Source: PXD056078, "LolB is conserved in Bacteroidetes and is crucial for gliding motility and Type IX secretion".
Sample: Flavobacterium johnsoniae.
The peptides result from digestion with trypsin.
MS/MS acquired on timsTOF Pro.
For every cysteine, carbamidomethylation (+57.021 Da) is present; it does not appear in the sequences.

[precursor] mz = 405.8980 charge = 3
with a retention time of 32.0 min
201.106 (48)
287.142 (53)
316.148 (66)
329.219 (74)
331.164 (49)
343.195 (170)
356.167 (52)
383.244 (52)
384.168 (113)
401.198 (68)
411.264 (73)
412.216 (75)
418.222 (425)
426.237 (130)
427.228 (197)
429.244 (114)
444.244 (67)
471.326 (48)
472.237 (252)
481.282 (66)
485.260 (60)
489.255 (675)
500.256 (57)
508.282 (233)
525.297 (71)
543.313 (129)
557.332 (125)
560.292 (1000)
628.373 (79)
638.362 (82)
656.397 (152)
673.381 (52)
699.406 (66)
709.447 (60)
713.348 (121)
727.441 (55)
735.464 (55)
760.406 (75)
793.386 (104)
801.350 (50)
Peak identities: y3 at 418.222, y4 at 489.255, y5 at 560.292, y6 at 673.381, y7 at 760.406, b3 at 343.195, b5 at 543.313, b6 at 656.397, b7 at 727.441, y3-NH3 at 401.198, y4-NH3 at 472.237, b5-H2O at 525.297, internal DIS at 316.148, internal KDIS at 444.244
Best candidate: VKDISLAAWGR (almost certain)
Calculated monoisotopic mass: 1214.6772 Da; Mass error: -4.1 ppm; Matched intensity: 59%; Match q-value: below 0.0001; Protein match: Adenosylhomocysteinase (ahcY, A5FJK3); Organism: Flavobacterium johnsoniae